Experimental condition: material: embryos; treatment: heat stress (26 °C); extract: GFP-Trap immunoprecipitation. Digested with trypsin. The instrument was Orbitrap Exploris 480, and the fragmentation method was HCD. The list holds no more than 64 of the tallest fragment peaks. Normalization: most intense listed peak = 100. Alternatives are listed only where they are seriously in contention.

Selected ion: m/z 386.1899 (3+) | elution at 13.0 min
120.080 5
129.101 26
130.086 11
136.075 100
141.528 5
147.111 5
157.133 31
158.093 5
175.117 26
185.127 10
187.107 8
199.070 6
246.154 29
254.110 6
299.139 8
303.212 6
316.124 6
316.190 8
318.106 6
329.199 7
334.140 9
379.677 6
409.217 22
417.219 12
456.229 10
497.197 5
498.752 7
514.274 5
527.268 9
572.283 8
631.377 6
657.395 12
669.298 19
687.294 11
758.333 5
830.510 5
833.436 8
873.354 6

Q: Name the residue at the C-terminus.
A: R, arginine.

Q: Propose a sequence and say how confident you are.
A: {"AIVDAC[Carbamidomethyl]AGHSR": "secure, 99%"}

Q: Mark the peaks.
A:
  157.133 a2
  158.093 y1-NH3
  175.117 y1
  185.127 b2
  456.229 y4
  527.268 y5
  687.294 y6
  758.333 y7
  873.354 y8

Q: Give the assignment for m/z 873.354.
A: m/z 873.354: y8, the last 8 residues (DACAGHSR), charge 1+.

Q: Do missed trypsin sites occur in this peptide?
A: Zero missed sites.

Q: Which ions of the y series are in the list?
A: y1, y4, y5, y6, y7 and y8.